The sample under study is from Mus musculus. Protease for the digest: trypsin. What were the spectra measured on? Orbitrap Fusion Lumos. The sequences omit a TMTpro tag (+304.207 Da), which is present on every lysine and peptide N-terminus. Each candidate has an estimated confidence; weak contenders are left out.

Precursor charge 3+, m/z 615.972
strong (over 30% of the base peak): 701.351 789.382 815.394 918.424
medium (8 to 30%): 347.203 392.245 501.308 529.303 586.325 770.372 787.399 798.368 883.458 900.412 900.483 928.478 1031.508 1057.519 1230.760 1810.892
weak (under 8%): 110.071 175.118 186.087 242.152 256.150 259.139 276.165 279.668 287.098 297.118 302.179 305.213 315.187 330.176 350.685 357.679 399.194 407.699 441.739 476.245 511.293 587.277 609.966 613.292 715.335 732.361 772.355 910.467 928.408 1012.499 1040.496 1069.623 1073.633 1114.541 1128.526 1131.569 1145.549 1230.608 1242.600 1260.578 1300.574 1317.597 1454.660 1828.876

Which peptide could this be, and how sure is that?
  SHGDNLEGQQEATR, probability 99%

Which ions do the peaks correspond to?
175.118 = y1 +R | 276.165 = y2 +T | 347.203 = y3 +A | 476.245 = y4 +E | 732.361 = y6 +QQ | 789.382 = y7 +G | 918.424 = y8 +E | 1031.508 = y9 +L | 1145.549 = y10 +N | 1260.578 = y11 +D | 1317.597 = y12 +G | 1454.660 = y13 +H | 392.245 = b1 +S | 529.303 = b2 +H | 586.325 = b3 +G | 701.351 = b4 +D | 815.394 = b5 +N | 928.478 = b6 +L | 1057.519 = b7 +E | 1114.541 = b8 +G | 1242.600 = b9 +Q | 259.139 = y2-17 | 330.176 = y3-17 | 587.277 = y5-17 | 715.335 = y6-17 | 357.679 = y6-18^2 | 772.355 = y7-17 | 900.412 = y8-18 | 1128.526 = y10-17 | 1300.574 = y12-17 | 511.293 = b2-18 | 256.150 = b2-18^2 | 798.368 = b5-17 | 399.194 = b5-18^2 | 910.467 = b6-18 | 1040.496 = b7-17 | 613.292 = b9-17^2 | 501.308 = a2 | 787.399 = a5 | 900.483 = a6 | 609.966 = precursor-18^3 | 186.087 = int GQ | 287.098 = int GDN | 110.071 = imm(H) | 305.213 = whole tag